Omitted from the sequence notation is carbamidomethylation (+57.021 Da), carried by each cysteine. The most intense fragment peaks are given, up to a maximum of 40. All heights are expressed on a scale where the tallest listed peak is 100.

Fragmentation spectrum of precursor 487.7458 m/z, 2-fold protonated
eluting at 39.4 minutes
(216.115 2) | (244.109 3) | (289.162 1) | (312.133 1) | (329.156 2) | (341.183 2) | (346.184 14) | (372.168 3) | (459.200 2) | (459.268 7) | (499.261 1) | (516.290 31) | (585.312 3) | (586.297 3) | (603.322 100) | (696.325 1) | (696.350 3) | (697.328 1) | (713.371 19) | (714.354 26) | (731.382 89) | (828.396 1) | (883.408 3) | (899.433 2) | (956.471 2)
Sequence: GWQSGLGNR
Assignment confidence: 99%
Modifications: none; Chemical formula: C41H63N15O13; Calculated monoisotopic mass: 973.4730 Da; Explained intensity: 95%; Bonds covered: 6 of 8; From protein: Capsid and scaffold protein (A0A6M4B771); Protein positions: 198-206; Cleavage: one end was not made by the enzyme; Order not shown by the fragments: G1-W2, N8-R9
Fragment annotation:
603.322: y6
731.382: y7
516.290: y5
714.354: y7-17
713.371: y7-18
346.184: y3
459.268: y4
244.109: b2
372.168: b3
586.297: y6-17
585.312: y6-18
216.115: a2
329.156: y3-17
459.200: b4
499.261: y5-17
289.162: y2

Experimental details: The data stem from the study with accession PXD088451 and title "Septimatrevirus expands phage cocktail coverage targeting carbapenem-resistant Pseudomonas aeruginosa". Septimatrevirus and Pbunavirus phages were isolated and characterized for host range against carbapenem-resistant Pseudomonas aeruginosa, cytotoxicity and cocktail stability. Proteomics was used to characterize a purified phage preparation (virion proteins); a single run is deposited. enzyme=trypsin. Acquisition was done on timsTOF HT.